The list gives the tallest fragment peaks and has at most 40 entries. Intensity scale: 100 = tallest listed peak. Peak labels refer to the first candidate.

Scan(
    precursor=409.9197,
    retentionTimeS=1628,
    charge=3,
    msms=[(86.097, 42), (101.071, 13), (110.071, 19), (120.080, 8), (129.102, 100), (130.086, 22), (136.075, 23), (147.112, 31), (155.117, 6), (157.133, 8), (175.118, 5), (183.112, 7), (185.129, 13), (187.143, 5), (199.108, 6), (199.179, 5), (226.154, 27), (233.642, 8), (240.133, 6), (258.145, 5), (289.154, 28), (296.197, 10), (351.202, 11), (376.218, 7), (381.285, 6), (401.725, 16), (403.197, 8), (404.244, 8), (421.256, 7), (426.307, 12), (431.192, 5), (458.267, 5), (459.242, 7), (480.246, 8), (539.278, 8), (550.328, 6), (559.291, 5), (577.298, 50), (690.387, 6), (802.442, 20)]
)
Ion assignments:
y1 +K: 147.112
y3 +GF: 351.202
y4 +E: 480.246
y5 +P: 577.298
y5(2+): 289.154
y7 +PK: 802.442
y7(2+): 401.725
y8(2+) +L: 458.267
y10(2+) +AL: 550.328
b4: 426.307
y1-18: 129.102
y1-17: 130.086
y5-18: 559.291
b2-17: 183.112
b3-17: 296.197
precursor-17(3+): 404.244
int AL-28: 157.133
int AL: 185.129
int PK: 226.154
int PEGF: 431.192
imm(L/I): 86.097
imm(F): 120.080
Potential peptides:
1) KALLPKPEGFK (prob. 0.99)
Mods: none
Formula: C59H98N14O14
Theoretical neutral mass: 1226.7387 Da
Mass error: -1.2 ppm
Cleavages seen: 7 of 10
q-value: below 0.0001
Protein match: Polyribonucleotide nucleotidyltransferase (pnp, A0A223V6Y4)
Position in protein: 701-711
Measured neutral mass: 1226.737 Da
Stretches of unproven order: A2-L3, P5-K6, G9-F10

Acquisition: The specimen is from Maribacter sp. MAR_2009_72. Experimental condition: strain: MAR_2009_72 (DSM 29384); material: cells; medium: HaHa_100V with 0.3 g/L casamino acids; treatment: galactose; dose: 2 g/L; time: harvest at OD600 0.25. Protease used: trypsin. How were the spectra acquired? On Q Exactive HF, using HCD.